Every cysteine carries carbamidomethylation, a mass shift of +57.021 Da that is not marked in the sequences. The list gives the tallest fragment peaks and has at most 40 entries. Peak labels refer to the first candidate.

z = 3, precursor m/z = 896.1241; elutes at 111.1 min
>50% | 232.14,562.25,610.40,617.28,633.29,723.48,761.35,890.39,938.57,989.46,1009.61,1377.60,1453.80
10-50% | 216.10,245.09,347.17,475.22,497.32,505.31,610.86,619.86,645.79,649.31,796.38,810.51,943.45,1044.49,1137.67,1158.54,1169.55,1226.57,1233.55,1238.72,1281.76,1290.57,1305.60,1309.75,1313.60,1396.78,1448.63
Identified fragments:
ion	m/z
y2 +GR	232.14
y3 +D	347.17
y4 +Q	475.22
y5 +S	562.25
y6 +A	633.29
y7 +Q	761.35
y8 +E	890.39
y9 +V	989.46
y11 +PM[+15.9949]	1233.55
y11²⁺	617.28
y12 +G	1290.57
y12²⁺	645.79
y13 +S	1377.60
y14 +A	1448.63
b4	497.32
b5 +L	610.40
b6 +L	723.48
b7 +S	810.51
b8 +Q	938.57
b9 +A	1009.61
b9²⁺	505.31
b10 +Q	1137.67
b11 +T	1238.72
b11²⁺	619.86
b12 +A	1309.75
b13 +S	1396.78
b14 +G	1453.80
y11-CH4SO	1169.55
y12-CH4SO	1226.57
y13-CH4SO	1313.60
b11-H2O²⁺	610.86
a12	1281.76
internal SQ	216.10
internal PM[+15.9949]	245.09
What it could be:
* RLLNLLSQAQTASGPM[+15.9949]VEQASQDGR, 0.99
Chemical formula: C110H188N36O40S
Monoisotopic mass: 2685.3504 Da
Backbone bonds with an ion: 19 of 24
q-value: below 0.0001
Neutral mass: 2685.350 Da

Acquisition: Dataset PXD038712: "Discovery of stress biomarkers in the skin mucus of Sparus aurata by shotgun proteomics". Species of origin: Sparus aurata. Conditions of this sample: material: skin mucus; treatment: hypoxia. Protease: trypsin. Acquisition instrument: Q Exactive.